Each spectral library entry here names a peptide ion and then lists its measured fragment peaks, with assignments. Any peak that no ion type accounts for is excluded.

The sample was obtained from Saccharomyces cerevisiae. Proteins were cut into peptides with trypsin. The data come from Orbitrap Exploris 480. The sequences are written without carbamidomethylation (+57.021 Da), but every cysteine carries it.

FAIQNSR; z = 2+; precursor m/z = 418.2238
120.081 : 1.000 <immonium F>; 175.119 : 0.099 <y1>; 191.118 : 0.335 <a2>;
219.111 : 0.215 <b2>; 262.151 : 0.067 <y2>; 309.172 : 0.061 <y5++>;
376.194 : 0.153 <y3>; 487.229 : 0.093 <y4-NH3>; 504.252 : 0.558 <y4>;
617.337 : 0.687 <y5>; 688.373 : 0.461 <y6>
Confidence: 99%

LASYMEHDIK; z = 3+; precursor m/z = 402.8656
102.055 : 0.240 <immonium E>; 104.053 : 0.149 <immonium M>; 110.072 : 0.348 <immonium H>;
129.102 : 0.635 <y1-H2O>; 130.086 : 0.343 <y1-NH3>; 136.076 : 1.000 <immonium Y>;
147.113 : 0.529 <y1>; 157.134 : 0.530 <a2>; 185.129 : 0.257 <b2>;
260.197 : 0.298 <y2>; 364.125 : 0.130 <EHD-H2O internal>; 375.228 : 0.190 <y3>;
382.137 : 0.249 <EHD internal>; 468.217 : 0.139 <y7++>; 511.737 : 0.184 <y8++>;
512.282 : 0.348 <y4>; 513.175 : 0.323 <MEHD internal>; 641.330 : 0.432 <y5>;
772.363 : 0.707 <y6>; 935.431 : 0.186 <y7>
Confidence: 99%

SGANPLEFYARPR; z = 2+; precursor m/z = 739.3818
136.075 : 0.119 <immonium Y>; 145.061 : 0.250 <b2>; 175.118 : 0.292 <y1>;
186.087 : 0.113 <AN internal>; 216.098 : 0.443 <b3>; 272.171 : 0.277 <y2>;
325.187 : 0.145 <NPL internal>; 330.141 : 0.269 <b4>; 405.223 : 0.136 <y6++>;
410.167 : 0.173 <b5-NH3>; 482.287 : 0.112 <y4-NH3>; 517.766 : 0.127 <y8-NH3++>;
523.250 : 0.115 <b6-NH3>; 565.812 : 0.098 <y9-H2O++>; 566.300 : 0.297 <y9-NH3++>;
574.813 : 1.000 <y9++>; 623.322 : 0.211 <y10-NH3++>; 631.831 : 0.403 <y10++>;
645.344 : 0.202 <y5-NH3>; 662.377 : 0.131 <y5>; 667.352 : 0.190 <y11++>;
669.314 : 0.142 <b7>; 730.373 : 0.287 <p-H2O++>; 730.862 : 0.475 <p-NH3++>;
792.413 : 0.362 <y6-NH3>; 809.443 : 0.478 <y6>; 921.463 : 0.409 <y7-NH3>;
938.488 : 0.334 <y7>; 1034.530 : 0.407 <y8-NH3>; 1051.567 : 0.187 <y8>;
1131.597 : 0.746 <y9-NH3>; 1148.615 : 0.584 <y9>; 1206.582 : 0.147 <b11>
Confidence: 99%

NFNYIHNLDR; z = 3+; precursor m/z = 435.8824
110.071 : 0.537 <immonium H>; 120.081 : 1.000 <immonium F>; 136.076 : 0.512 <immonium Y>;
175.119 : 0.521 <y1>; 234.125 : 0.247 <a2>; 250.119 : 0.207 <NY-CO internal>;
262.119 : 0.170 <b2>; 278.114 : 0.147 <NY internal>; 327.670 : 0.959 <y5++>;
384.212 : 0.230 <y6++>; 403.232 : 0.223 <y3>; 517.273 : 0.638 <y4>;
522.768 : 0.117 <y8++>; 654.330 : 0.702 <y5>; 767.418 : 0.303 <y6>
Confidence: 99%